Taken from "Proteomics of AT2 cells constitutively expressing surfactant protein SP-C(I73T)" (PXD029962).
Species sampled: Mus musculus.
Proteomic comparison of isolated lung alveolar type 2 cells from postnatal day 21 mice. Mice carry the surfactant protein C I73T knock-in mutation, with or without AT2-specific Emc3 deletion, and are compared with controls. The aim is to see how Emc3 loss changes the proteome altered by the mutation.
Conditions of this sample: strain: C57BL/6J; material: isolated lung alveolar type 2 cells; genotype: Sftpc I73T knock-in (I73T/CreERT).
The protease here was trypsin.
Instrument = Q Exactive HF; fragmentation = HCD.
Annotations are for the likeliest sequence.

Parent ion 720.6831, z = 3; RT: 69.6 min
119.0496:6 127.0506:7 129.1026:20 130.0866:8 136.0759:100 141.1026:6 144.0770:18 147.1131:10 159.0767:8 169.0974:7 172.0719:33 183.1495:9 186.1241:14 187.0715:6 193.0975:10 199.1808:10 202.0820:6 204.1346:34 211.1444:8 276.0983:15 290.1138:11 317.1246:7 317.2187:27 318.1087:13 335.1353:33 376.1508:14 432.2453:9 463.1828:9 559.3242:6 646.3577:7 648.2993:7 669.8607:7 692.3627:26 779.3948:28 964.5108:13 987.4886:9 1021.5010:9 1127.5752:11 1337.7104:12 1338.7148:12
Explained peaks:
ion	m/z
y1 +K	147.1131
y2 +G	204.1346
y3 +I	317.2187
y4 +D	432.2453
y6 +PY	692.3627
y7 +S	779.3948
y8 +K[Carbamidomethyl]	964.5108
y9 +Y	1127.5752
y11 +PL	1337.7104
b2 +NG	172.0719
b3 +Y	335.1353
y1-18	129.1026
y1-17	130.0866
y2-18	186.1241
b3-18	317.1246
b3-17	318.1087
a2	144.0770
int. TG	159.0767
int. PL-28	183.1495
int. GE	187.0715
int. NS	202.0820
int. PL	211.1444
int. PYD	376.1508
int. SPYD	463.1828
int. PLYK[Carbamidomethyl]	559.3242
int. PLYK[Carbamidomethyl]S	646.3577
imm Y	136.0759
y11 iso1	1338.7148
Top hit: NGYTGENSPLYK[Carbamidomethyl]SPYDIGK
Chance of being right: 0.90
Modifications: carbamidomethylation on K12; Calculated monoisotopic mass: 2159.0171 Da; Error: +4.8 ppm; Explained intensity: 83%; Backbone bonds with an ion: 11 of 18; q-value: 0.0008; From protein: Chitinase-like protein 4 (Chil4, Q91Z98); Position in protein: 219-237